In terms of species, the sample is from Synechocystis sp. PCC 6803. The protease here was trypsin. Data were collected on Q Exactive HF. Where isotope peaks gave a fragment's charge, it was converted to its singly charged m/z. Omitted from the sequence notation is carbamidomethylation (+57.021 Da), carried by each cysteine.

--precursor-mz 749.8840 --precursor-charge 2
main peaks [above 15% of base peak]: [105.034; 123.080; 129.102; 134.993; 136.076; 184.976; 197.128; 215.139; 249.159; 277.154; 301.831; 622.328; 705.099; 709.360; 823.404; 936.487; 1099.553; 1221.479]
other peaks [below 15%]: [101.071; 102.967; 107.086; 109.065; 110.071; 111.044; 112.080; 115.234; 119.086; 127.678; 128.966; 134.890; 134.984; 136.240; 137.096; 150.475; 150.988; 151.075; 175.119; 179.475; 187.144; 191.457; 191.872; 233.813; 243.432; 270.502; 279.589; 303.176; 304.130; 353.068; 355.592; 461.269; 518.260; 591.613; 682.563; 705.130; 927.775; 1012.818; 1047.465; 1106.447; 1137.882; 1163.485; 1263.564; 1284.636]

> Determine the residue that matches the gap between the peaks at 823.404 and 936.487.
Peak-to-peak difference 113.083; matches leucine or isoleucine (L/I), residue mass 113.084.

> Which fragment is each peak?
imm. Q: 101.071
imm. Y: 136.076
y1: 175.119
a2: 187.144
b2-H2O: 197.128
b2: 215.139
y2: 303.176
y5: 622.328
y6: 709.360
y7: 823.404
y8: 936.487
y9: 1099.553
y11: 1284.636

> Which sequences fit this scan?
LTANYLNSGYVQR
Est. probability: 99%

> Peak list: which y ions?
y1, y2, y5, y6, y7, y8, y9 and y11.

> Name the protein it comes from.
Slr0280 protein (slr0280, P74396), residues 398 to 410.

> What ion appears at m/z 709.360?
At m/z 709.360: y6, corresponding to the last 6 residues (SGYVQR), charge 1+.